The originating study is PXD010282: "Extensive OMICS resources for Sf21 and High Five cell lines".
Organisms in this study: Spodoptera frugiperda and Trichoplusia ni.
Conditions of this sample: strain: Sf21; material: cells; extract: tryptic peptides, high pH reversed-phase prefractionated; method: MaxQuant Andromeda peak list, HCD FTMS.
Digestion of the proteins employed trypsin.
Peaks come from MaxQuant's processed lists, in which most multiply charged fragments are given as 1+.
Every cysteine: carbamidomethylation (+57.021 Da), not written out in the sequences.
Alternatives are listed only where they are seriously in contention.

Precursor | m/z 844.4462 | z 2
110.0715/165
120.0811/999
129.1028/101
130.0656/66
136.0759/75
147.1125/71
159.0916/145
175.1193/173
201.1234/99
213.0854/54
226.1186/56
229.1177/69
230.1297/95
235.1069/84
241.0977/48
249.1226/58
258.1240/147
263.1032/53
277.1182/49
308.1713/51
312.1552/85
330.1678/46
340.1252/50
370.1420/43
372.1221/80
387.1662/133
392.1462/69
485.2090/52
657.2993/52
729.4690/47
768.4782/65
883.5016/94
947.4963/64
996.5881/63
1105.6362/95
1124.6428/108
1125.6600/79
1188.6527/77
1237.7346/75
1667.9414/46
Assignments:
159.09,W immonium
175.12,y1
230.13,a2
258.12,b2
387.17,b3
768.48,y7-CH4SO
883.50,y8-CH4SO
947.50,y8
996.59,y9-CH4SO
1124.64,y11-CH4SO
1188.65,y11
1237.73,y12-CH4SO
Proposed sequence: WAELGALDVLQM[+15.9949]LGR
Estimated confidence: 90%
Mods: oxidation on M12; Elemental formula: C75H122N20O22S; Precursor mass error: +0.9 ppm